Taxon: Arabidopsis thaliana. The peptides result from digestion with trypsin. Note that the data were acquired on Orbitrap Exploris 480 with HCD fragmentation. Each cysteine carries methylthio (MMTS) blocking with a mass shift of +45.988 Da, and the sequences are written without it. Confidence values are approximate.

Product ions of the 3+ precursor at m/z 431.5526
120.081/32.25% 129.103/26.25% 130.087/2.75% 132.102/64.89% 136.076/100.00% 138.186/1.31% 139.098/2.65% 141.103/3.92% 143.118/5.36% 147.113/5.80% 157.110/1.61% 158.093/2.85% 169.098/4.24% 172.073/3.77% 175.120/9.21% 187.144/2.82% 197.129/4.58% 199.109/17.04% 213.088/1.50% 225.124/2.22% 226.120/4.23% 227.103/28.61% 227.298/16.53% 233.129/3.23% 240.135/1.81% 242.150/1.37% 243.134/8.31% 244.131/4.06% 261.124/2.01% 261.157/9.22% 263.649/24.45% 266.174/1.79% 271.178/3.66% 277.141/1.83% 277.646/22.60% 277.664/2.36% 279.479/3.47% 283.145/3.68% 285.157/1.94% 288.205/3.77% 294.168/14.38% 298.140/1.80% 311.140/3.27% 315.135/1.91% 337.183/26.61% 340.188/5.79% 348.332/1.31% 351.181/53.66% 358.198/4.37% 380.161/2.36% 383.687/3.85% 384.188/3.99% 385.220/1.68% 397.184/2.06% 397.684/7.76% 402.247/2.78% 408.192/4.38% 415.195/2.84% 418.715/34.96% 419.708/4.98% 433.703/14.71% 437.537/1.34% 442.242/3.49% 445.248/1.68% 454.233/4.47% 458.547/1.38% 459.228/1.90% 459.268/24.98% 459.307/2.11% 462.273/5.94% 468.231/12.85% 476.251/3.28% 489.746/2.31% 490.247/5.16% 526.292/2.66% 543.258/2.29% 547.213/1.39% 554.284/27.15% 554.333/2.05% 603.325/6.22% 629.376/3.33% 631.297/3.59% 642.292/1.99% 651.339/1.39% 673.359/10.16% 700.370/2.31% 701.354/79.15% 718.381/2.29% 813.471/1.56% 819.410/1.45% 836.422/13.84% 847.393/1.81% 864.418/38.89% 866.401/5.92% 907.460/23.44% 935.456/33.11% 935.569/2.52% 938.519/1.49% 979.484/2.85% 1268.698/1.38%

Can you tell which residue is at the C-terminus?
Leucine or isoleucine, symbol L/I.

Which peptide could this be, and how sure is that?
RHPYFYAPEL
Confidence: high, 99%

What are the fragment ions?
132.102: y1
358.198: y3
294.168: b2
554.284: b4
277.646: b4^2
701.354: b5
351.181: b5^2
864.418: b6
935.456: b7
468.231: b7^2
243.134: y2-H2O
340.188: y3-H2O
277.141: b2-NH3
847.393: b6-NH3
459.228: b7-H2O^2
266.174: a2
526.292: a4
673.359: a5
836.422: a6
907.460: a7
141.103: AP-CO internal
169.098: AP internal
199.109: PE-CO internal
227.103: PE internal
233.129: PY-CO internal
261.124: PY internal
283.145: YF-CO internal
298.140: APE internal
311.140: YF internal
408.192: PYF internal
642.292: PYFYA internal
120.081: imm(F)
136.076: imm(Y)

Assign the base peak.
What appears at m/z 136.076 is imm(Y), namely the immonium ion of tyrosine.

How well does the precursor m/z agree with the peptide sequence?
The calculated m/z comes out at 431.5523, for an error of +0.8 ppm.